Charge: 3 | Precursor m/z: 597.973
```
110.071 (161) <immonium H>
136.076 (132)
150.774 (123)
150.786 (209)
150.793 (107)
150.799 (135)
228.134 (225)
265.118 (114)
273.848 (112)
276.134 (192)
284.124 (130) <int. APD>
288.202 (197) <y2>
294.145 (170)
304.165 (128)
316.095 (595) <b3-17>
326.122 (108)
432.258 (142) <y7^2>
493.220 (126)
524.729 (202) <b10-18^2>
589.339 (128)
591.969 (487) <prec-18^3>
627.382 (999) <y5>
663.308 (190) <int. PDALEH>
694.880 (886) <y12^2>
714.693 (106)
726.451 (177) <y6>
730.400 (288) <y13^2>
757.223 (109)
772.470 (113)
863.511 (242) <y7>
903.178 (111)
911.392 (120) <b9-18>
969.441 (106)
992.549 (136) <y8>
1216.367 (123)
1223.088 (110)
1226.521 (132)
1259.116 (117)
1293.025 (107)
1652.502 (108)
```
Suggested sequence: QGM(+15.99)APDALEHVPLELR 0.90
Elemental formula: C77H126N22O25S
Matched intensity: 60%
Backbone bonds with an ion: 7 of 15
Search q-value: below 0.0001
Protein match: Bifunctional lysine-specific demethylase and histidyl-hydroxylase (CHLRE_07g356600v5, A0A2K3DLP9)
Observed mass: 1790.897 Da

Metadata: Derived from Chlamydomonas reinhardtii. Sample details: material: soluble secretome of mating gametes; extract: SDS-PAGE gel slice, tryptic digest. The proteins underwent trypsin digestion. MS instrument: Orbitrap Fusion.